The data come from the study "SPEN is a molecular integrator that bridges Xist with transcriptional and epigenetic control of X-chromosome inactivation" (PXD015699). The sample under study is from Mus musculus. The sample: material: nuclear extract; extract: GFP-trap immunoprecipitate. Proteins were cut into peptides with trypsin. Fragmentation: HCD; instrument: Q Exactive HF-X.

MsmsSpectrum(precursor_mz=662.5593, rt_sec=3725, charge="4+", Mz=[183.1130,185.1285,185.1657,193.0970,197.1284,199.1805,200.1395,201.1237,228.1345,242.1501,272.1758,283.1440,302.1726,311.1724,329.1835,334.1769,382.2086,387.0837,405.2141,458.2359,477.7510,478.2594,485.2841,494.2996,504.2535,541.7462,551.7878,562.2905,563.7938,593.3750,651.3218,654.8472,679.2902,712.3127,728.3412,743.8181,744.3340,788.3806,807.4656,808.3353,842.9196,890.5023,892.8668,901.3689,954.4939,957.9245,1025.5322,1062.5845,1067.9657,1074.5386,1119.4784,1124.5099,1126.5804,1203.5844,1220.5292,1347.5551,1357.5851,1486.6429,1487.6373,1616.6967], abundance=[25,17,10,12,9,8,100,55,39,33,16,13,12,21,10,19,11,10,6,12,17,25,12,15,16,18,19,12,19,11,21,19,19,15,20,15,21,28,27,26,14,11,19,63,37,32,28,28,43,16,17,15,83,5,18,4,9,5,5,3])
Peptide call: NLTAIGYIWEEHTSEDHFQNSR (0.99)
PTMs: none
Elemental formula: C116H167N33O39
Intensity explained: 49%
Bond coverage: 14 of 21
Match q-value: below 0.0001
Precursor neutral mass: 2646.208 Da
Residues whose order the peaks leave open: N1-L2, G6-Y7, S14-D16, Q19-R22
Ion assignments: {"y4": 504.2535, "y5": 651.3218, "y6": 788.3806, "y9": 1119.4784, "y10": 1220.5292, "y11": 1357.5851, "y11++": 679.2902, "y12": 1486.6429, "y12++": 743.8181, "y13++": 808.3353, "y14++": 901.3689, "y15++": 957.9245, "y17++": 1067.9657, "y17+++": 712.3127, "y18++": 1124.5099, "b2": 228.1345, "b3": 329.1835, "y14-NH3++": 892.8668, "b3-H2O": 311.1724, "b4-H2O": 382.2086, "a2": 200.1395, "int. AI": 185.1285, "int. AIG": 242.1501, "int. IGY": 334.1769, "int. AIGY": 405.2141, "y12 isotope": 1487.6373}